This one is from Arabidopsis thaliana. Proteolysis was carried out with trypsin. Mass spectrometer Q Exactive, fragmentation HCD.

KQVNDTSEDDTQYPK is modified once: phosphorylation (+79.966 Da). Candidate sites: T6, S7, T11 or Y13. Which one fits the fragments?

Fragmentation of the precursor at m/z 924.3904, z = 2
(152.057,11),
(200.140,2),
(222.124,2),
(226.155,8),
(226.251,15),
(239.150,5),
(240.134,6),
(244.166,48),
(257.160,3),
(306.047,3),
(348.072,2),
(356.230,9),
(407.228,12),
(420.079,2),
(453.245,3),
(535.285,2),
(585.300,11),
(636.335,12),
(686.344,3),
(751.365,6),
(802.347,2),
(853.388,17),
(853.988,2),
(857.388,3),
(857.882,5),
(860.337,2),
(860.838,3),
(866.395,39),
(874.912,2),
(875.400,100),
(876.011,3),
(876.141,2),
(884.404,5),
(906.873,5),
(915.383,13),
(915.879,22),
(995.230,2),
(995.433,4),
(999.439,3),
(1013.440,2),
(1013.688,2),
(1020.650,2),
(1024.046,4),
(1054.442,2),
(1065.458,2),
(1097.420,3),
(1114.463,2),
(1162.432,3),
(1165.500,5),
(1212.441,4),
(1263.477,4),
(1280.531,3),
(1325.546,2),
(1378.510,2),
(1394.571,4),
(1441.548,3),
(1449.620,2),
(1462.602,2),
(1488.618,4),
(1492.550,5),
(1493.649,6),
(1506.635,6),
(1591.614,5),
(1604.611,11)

Looking at b6 at 686.344 and y9 at 1162.432, the match is with S7, not with T6. The fragment evidence, y5 at 636.335, y6 at 751.365 and y7 at 866.395, agrees with S7 but not with T11. Ion evidence (y3 at 407.228, y5 at 636.335 and y7 at 866.395) fits S7, not Y13. The peptide is KQVNDTS[Phospho]EDDTQYPK; the site is S7.

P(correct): 99%
Fragment annotation:
226.155,y2-H2O
239.150,b2-H2O
240.134,b2-NH3
244.166,y2
257.160,b2
356.230,b3
407.228,y3
453.245,b4-NH3
535.285,y4
585.300,b5
636.335,y5
686.344,b6
751.365,y6
802.347,b14-H3PO4^2+
860.337,y14^2+
860.838,y14^2+ isotope
866.395,y7
875.400,prec-H3PO4^2+
884.404,b8-H3PO4
915.383,prec-H2O^2+
915.879,prec-NH3^2+
995.433,y8
999.439,b9-H3PO4
1097.420,b9
1114.463,b10-H3PO4
1162.432,y9
1165.500,y10-H3PO4
1212.441,b10
1263.477,y10
1280.531,y11-H3PO4
1378.510,y11
1394.571,y12-H3PO4
1441.548,b12
1492.550,y12
1493.649,y13-H3PO4
1506.635,b13-H3PO4
1591.614,y13
1604.611,b13